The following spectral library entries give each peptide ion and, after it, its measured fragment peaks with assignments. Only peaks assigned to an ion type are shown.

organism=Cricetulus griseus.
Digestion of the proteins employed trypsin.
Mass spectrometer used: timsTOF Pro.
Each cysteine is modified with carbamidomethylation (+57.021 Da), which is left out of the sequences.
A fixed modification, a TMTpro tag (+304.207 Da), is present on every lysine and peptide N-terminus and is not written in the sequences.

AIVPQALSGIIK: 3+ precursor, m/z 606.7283
ion 297.157: 6 <int. PQA>
ion 305.212: 3 <intact tag>
ion 313.184: 4 <int. QAL>
ion 376.252: 11 <b1>
ion 451.322: 12 <y1>
ion 461.340: 4 <a2>
ion 489.334: 47 <b2>
ion 560.408: 10 <a3>
ion 564.401: 21 <y2>
ion 588.402: 100 <b3>
ion 734.506: 8 <y4>
ion 785.519: 2 <a5>
ion 813.512: 5 <b5>
ion 821.536: 6 <y5>
ion 884.548: 7 <b6>
Confidence in the match: 0.99